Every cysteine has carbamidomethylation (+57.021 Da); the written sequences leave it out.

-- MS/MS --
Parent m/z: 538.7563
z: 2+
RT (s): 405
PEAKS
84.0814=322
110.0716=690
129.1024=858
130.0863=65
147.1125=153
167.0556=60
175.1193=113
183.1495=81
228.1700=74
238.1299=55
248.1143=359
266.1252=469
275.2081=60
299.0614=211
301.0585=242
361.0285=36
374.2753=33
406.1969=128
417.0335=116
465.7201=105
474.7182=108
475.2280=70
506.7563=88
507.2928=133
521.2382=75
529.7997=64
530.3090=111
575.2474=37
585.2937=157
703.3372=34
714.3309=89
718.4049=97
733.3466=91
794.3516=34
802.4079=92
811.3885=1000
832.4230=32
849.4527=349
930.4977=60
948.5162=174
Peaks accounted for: 811.39 -> y6; 110.07 -> immonium H; 266.13 -> b3; 248.11 -> b3-H2O; 585.29 -> y4; 406.20 -> y6++; 175.12 -> y1; 465.72 -> y7-H2O++; 714.33 -> y5; 238.13 -> a3
Putative IDs:
#1 GAHPEHCIR (98%)
Species: Nasonia vitripennis
Observed mass: 1075.498 Da
Residues the ladder does not order: G1-H3, H6-I8

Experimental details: Source organism: Nasonia vitripennis. Digestion was done with trypsin. Measured on Q Exactive HF.